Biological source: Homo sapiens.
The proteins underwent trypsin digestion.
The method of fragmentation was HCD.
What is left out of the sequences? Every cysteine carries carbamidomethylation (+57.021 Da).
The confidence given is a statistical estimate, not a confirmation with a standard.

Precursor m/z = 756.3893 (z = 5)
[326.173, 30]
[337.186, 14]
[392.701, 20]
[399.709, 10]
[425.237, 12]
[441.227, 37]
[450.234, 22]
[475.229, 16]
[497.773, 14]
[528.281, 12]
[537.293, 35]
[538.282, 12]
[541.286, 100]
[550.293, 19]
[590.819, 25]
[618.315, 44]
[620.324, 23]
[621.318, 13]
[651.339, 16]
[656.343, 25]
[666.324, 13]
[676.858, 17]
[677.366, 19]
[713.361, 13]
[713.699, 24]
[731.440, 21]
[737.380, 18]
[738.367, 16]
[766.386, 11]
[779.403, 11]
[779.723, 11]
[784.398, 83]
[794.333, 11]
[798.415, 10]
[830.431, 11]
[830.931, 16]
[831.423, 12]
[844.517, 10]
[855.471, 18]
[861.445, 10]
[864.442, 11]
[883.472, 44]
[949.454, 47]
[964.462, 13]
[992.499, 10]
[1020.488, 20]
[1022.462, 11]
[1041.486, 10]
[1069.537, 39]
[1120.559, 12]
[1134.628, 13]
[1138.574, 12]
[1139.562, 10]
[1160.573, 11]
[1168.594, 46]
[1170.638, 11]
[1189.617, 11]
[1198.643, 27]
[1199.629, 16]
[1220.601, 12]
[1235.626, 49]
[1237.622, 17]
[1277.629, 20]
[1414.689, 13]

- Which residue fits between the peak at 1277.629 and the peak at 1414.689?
  Gap: 137.060 | Match: histidine (H) | Residue mass: 137.059

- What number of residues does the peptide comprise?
  Its length is 34 residues.

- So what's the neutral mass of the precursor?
  Neutral mass: 3776.910 Da; formula: (m/z − 1.00728) × 5.

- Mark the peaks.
  326.173 → b(5)²⁺
399.709 → b(6)²⁺
441.227 → b(7)-H2O²⁺
450.234 → b(7)²⁺
475.229 → y(8)²⁺
497.773 → b(8)-H2O²⁺
537.293 → y(4)
541.286 → b(9)-H2O²⁺
550.293 → b(9)²⁺
590.819 → b(10)-H2O²⁺
651.339 → b(5)
666.324 → y(5)
713.361 → y(20)³⁺
713.699 → y(20)³⁺ iso1
737.380 → y(6)
779.403 → y(22)³⁺
798.415 → b(6)
864.442 → y(16)²⁺
949.454 → y(8)
964.462 → y(18)²⁺
1020.488 → y(9)
1069.537 → y(20)²⁺
1168.594 → y(22)²⁺
1198.643 → b(10)
1220.601 → y(11)
1277.629 → y(12)
1414.689 → y(13)

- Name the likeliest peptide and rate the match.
  1. M[Oxidation]RPHIFTLSVPFPTPLEAEIAHGSLAPDAEPHQR	secure, 99%